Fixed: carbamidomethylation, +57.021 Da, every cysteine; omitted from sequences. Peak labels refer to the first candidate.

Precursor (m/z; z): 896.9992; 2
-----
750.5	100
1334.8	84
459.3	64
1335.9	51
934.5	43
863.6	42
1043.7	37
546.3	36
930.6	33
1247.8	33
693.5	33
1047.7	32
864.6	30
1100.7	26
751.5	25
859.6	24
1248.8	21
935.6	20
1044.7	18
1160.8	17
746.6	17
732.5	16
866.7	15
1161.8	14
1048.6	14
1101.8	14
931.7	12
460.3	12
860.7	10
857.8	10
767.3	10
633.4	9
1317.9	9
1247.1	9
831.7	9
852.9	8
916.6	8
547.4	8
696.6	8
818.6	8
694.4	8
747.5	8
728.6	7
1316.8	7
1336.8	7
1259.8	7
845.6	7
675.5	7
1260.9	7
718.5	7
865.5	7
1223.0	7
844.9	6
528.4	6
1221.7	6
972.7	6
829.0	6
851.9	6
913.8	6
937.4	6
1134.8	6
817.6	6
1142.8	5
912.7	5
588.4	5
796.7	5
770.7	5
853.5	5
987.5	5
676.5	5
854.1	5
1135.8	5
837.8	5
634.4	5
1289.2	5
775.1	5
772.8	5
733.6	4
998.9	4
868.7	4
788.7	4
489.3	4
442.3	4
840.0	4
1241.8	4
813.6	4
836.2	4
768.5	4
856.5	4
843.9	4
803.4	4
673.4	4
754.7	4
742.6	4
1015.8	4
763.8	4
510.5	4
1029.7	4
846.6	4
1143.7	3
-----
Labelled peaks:
y4+	459.3
y4+ isotope	460.3
y5-H2O+	528.4
y5+	546.3
y5+ isotope	547.4
b6+	633.4
b6+ isotope	634.4
y6-H2O+	675.5
y6+	693.5
y6+ isotope	694.4
a7+	718.5
y7-H2O+	732.5
y7-H2O+ isotope	733.6
b7+	746.6
b7+ isotope	747.5
y7+	750.5
y7+ isotope	751.5
y8-H2O+	845.6
y8-H2O+ isotope	846.6
b8+	859.6
b8+ isotope	860.7
y8+	863.6
y8+ isotope	864.6
b9-H2O+	912.7
y9-H2O+	916.6
b9+	930.6
b9+ isotope	931.7
y9+	934.5
y9+ isotope	935.6
y10-H2O+	1029.7
b10+	1043.7
b10+ isotope	1044.7
y10+	1047.7
y10+ isotope	1048.6
b11+	1100.7
b11+ isotope	1101.8
y11-H2O+	1142.8
y11+	1160.8
y11+ isotope	1161.8
y12-H2O+	1241.8
b12+	1247.8
b12+ isotope	1248.8
y12+	1259.8
y12+ isotope	1260.9
b13-H2O+	1316.8
b13+	1334.8
b13+ isotope	1335.9
Call: YAADLVILAIGFSPNTK
P(correct): 0.99
Modified residues: none; Formula: C84H133N19O24; Calculated mass: 1791.9771 Da; Precursor error: +3.8 ppm; Backbone bonds with an ion: 9 of 16; Protein's organism: Mesomycoplasma hyopneumoniae; Neutral mass: 1791.984 Da

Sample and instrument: Species in the dataset: Mesomycoplasma hyopneumoniae 232 and Mycoplasma feriruminatoris. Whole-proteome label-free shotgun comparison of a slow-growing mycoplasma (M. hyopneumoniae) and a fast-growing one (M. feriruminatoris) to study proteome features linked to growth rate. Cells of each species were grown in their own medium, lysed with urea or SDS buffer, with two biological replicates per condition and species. Recorded for this sample: strain: 232; material: cells; medium: Hayflick medium without glucose with 0.5% sodium pyruvate; time: 48 h growth. Proteins were subjected to digestion with trypsin. Acquisition details: instrument LTQ Orbitrap Velos, fragmentation CID. Fragment m/z values are accurate only to about 0.5.